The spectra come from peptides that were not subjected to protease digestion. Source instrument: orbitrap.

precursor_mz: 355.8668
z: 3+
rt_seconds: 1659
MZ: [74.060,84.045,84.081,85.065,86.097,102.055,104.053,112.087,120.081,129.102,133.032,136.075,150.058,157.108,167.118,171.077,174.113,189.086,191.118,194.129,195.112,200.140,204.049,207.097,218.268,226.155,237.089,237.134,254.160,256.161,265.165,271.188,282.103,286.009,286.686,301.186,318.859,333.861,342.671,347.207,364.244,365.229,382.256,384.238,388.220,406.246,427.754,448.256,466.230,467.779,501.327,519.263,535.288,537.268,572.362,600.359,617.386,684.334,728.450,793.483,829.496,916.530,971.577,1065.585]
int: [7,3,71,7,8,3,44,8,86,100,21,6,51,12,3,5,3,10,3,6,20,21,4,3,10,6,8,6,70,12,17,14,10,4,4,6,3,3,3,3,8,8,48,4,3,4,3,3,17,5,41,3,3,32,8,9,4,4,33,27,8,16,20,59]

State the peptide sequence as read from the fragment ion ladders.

The precursor m/z of 355.8668 at charge 3+ translates to a neutral mass of 1064.579 Da.

Starting from water plus a proton (19.018), the y series reads from the C-terminus:
y1 150.058: +131.040 = M
y2 237.089: +87.031 = S
y4 466.230: +229.141 = possibly K + T
y5 537.268: +71.038 = A
y6 684.334: +147.066 = F
Remainder from the last y ion to MH+: 381.25 = an open gap

b ladder, starting at 1.007 for a proton, read from the N-terminus:
b2 254.160: +253.153 = possibly P + R
b3 382.256: +128.096 = K
b5 600.359: +218.103 = possibly A + F
b6 728.450: +128.091 = K
b7 829.496: +101.046 = T
b8 916.530: +87.034 = S
The gap from the last b ion to the whole peptide (MH+, less water) is 131.05, which corresponds to M

Reading, N- to C-terminus: [253.153]KFAKTSM (unresolved stretches are given as masses).

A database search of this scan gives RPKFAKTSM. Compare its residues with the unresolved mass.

RP accounts for the 253.153 gap (calc. 253.154).
Peptide mass: 1064.580 Da (calculated).

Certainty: confident
Fragment annotation: Imm-F 120.081; Imm-K-NH3 84.081; b2 254.160; parent 1065.585; y1 150.058; b3 382.256; Imm-M 104.053; b6 728.450; y5 537.268; internal-AK 200.140; y4 466.230; b4++ 265.165; b8 916.530; b4-H2O++ 256.161; internal-TS 189.086; b5 600.359; y2 237.089; b7 829.496; b3-NH3 365.229; a5 572.362; Imm-R-NH3 112.087; b3-H2O 364.244; Imm-T 74.060; b2-NH3 237.134; internal-AKT 301.186; internal-PK 226.155; internal-TS-H2O 171.077; y6 684.334; b7-H2O++ 406.246; internal-KFA 347.207; y5-H2O 519.263; y6++ 342.671; internal-FAKT 448.256